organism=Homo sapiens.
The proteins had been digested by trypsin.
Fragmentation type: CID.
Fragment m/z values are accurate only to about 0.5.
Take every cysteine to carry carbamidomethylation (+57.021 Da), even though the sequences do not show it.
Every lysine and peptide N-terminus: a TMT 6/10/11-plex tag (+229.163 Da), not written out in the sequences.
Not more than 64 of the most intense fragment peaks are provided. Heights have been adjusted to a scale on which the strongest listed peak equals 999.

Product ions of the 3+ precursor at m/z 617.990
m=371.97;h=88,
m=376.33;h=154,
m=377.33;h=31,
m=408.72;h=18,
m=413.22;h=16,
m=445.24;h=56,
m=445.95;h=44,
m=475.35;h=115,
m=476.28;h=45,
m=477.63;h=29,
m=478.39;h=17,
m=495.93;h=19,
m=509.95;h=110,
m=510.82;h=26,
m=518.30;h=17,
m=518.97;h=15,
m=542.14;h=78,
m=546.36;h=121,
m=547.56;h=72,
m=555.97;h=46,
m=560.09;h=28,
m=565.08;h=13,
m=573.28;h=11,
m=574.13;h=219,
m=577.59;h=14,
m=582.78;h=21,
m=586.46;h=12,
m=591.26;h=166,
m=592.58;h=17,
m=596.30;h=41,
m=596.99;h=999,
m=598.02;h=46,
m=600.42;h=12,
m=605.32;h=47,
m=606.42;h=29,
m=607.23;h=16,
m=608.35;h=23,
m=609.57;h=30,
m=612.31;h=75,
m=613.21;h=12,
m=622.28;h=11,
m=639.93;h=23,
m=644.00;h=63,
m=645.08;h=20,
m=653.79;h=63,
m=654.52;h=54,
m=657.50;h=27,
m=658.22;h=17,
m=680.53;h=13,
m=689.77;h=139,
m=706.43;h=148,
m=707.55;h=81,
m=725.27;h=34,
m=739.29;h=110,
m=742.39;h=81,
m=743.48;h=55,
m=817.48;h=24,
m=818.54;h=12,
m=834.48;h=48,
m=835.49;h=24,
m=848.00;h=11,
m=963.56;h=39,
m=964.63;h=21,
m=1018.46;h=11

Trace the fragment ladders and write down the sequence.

The neutral mass of the precursor (m/z 617.990, 3+) is 1850.948 Da.

Take water plus a proton (19.018) as the start and read the y series from the C-terminus:
y1 376.33: +357.31 = K(+229.16)
y2 475.35: +99.02 = V
y3 546.36: +71.01 = A
y4 706.43: +160.07 = C(+57.02)
y5 834.48: +128.05 = Q
y6 963.56: +129.08 = E
Final y -> MH+: 888.40 = a gap that this step does not resolve

b-ion ladder, read starting at the N-terminus, from a single proton (1.007):
b 605.32: +604.31 = a gap that this step does not resolve
b 742.39: +137.07 = H
b 1018.46: +276.07 = a gap, perhaps E + F, or E + M(+15.99), or L/I + Y

The complement of y 963.56 lies 147.01 from b 742.39: a mass that would fit F, or M(+15.99)

So far the sequence reads (604.31 Da)H(147.01 Da)EQCAVK, with masses in place of the unread parts.

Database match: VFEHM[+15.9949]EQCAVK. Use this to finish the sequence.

604.31 Da is [+229.1629]-VFE, whose residues add up to 604.342.
147.01 Da is M[+15.9949], whose residues add up to 147.035.
The peptide's calculated mass is 1850.942 Da.

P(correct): 99%
Assignments:
  376.33 y(1)
  475.35 y(2)
  546.36 y(3)
  706.43 y(4)
  834.48 y(5)
  963.56 y(6)
  555.97 y(7)++
  605.32 b(3)
  742.39 b(4)
  371.97 b(4)++
  445.24 b(5)++
  1018.46 b(6)
  509.95 b(6)++
  574.13 b(7)++
  653.79 b(8)++
  689.77 b(9)++
  739.29 b(10)++
  817.48 y(5)-NH3
  377.33 y(1) isotope
  707.55 y(4) isotope
  818.54 y(5)-NH3 isotope
  835.49 y(5) isotope
  964.63 y(6) isotope